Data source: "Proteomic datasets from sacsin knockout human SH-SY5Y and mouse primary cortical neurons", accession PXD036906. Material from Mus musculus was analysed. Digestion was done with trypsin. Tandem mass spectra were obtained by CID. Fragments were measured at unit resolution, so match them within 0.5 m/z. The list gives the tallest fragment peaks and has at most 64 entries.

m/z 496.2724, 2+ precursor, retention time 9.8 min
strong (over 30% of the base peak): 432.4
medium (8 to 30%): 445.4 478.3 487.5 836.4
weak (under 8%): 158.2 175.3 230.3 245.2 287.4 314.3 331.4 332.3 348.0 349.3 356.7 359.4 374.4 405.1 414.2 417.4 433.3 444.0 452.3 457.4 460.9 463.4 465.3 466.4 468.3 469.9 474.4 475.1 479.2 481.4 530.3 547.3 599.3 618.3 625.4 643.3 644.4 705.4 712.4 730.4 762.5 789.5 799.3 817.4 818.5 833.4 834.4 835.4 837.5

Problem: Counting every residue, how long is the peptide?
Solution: Length: 8 residues.

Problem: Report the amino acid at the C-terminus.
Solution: R = arginine.

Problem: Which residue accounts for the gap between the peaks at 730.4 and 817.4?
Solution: The separation is 87.0, consistent with serine (S) at residue mass 87.0.

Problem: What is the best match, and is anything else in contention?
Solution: (tmt)-GSAPTSSR (99%)

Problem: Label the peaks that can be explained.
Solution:
432.4 → y4-H2O
487.5 → precursor-H2O^2
445.4 → b3
643.3 → b5
817.4 → b7
730.4 → b6
547.3 → y5
175.3 → y1
245.2 → y2-NH3
712.4 → b6-H2O
818.5 → b7+i
644.4 → b5+i

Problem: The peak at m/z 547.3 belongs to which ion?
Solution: What appears at m/z 547.3 is y5, namely the last 5 residues (PTSSR), charge 1+.

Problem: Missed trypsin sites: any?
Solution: Count: 0.